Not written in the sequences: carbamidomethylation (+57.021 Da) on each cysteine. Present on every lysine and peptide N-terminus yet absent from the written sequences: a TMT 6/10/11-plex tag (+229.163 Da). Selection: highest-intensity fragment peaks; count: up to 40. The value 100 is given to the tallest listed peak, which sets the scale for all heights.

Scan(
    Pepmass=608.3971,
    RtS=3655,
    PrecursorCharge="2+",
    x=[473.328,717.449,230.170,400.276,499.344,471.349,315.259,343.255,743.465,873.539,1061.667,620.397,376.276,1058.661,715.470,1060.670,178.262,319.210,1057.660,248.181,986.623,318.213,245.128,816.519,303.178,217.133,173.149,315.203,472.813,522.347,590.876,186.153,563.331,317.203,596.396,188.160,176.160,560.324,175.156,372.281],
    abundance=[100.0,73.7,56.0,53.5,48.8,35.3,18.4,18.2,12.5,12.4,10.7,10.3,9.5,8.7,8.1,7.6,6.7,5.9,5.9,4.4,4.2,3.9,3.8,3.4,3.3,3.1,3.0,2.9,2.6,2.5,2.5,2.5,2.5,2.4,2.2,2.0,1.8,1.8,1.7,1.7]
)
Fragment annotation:
- 217.133: internal PF-CO
- 230.170: cleaved tag
- 245.128: internal PF
- 315.259: a1
- 343.255: b1
- 372.281: a2
- 376.276: y1
- 400.276: b2
- 471.349: a3
- 473.328: y2
- 499.344: b3
- 596.396: b4
- 620.397: y3
- 715.470: a5
- 717.449: y4
- 743.465: b5
- 816.519: y5
- 873.539: y6
Candidates, best first: {"IGVPFPK": 0.99}
Theoretical neutral mass: 1214.7793 Da; Mass error: +0.3 ppm; Backbone bonds with an ion: 6 of 6; Neutral mass: 1214.780 Da; Residues the ladder does not order: none

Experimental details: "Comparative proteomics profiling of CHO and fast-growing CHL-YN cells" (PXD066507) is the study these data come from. The analysed material came from Cricetulus griseus. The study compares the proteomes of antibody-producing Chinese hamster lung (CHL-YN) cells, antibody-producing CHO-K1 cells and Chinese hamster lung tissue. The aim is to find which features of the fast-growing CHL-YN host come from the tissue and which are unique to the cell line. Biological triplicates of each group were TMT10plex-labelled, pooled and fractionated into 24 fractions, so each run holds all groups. Recorded for this sample: tmt channels: CHO-K1-IgG cells, CHL-YN-IgG cells, lung tissue (triplicates); fraction: 23. Enzyme: trypsin. Spectra from Orbitrap Fusion Lumos, fragmentation method HCD.